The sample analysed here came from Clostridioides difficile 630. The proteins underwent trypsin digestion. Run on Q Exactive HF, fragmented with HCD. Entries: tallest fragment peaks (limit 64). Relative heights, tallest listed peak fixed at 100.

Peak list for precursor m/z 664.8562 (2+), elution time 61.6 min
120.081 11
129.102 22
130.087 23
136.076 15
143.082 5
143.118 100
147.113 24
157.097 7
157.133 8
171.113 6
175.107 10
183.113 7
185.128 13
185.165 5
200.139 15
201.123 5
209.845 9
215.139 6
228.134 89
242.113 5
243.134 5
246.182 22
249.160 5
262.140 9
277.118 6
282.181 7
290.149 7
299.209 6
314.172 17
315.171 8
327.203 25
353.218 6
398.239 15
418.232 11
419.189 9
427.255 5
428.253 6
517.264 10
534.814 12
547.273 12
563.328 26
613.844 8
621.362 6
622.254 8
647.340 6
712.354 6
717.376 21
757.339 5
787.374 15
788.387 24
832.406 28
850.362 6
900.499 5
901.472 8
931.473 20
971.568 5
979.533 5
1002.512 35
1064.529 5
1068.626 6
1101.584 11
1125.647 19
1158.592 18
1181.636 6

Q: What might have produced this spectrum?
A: [Carbamidomethyl]-LGVAVDGIEGDVK, highly likely

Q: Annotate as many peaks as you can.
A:
y1+	147.113
y2+	246.182
y4+	418.232
y5+	547.273
y7+	717.376
y8+	832.406
y9+	931.473
y10+	1002.512
y11+	1101.584
y12+	1158.592
b1+	171.113
b2+	228.134
b3+	327.203
b4+	398.239
y1-H2O+	129.102
y1-NH3+	130.087
a1+	143.118
a2+	200.139
a3+	299.209
int GV	157.097
int IE-CO	215.139
int IE	243.134